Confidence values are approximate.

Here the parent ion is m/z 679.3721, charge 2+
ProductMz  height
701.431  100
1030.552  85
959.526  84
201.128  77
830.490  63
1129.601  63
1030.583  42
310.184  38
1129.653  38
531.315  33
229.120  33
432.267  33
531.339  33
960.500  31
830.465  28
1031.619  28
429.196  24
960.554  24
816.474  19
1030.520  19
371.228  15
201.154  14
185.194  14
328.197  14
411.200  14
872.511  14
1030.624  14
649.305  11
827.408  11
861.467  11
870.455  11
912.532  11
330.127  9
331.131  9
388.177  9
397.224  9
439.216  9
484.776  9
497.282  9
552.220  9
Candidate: EVVAEEGLVGLSR
Match confidence: high, 99%
PTMs: none; Chemical formula: C58H100N16O21; Cleavages seen: 7 of 12; Protein's organism: Zea mays; Precursor neutral mass: 1356.730 Da; Residues the ladder does not order: E1-V2, G7-L8, G10-R13
Matched peaks: {"a2": 201.128, "b2": 229.120, "b3-H2O": 310.184, "b3": 328.197, "int. AEE": 330.127, "int. VAEE": 429.196, "y4": 432.267, "y5": 531.315, "y7": 701.431, "b8": 827.408, "y8": 830.465, "y9": 959.526, "y10": 1030.552, "y11": 1129.601}

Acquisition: Species in the dataset: Arabidopsis thaliana and Zea mays. Protease used: trypsin. Measured on TripleTOF 5600.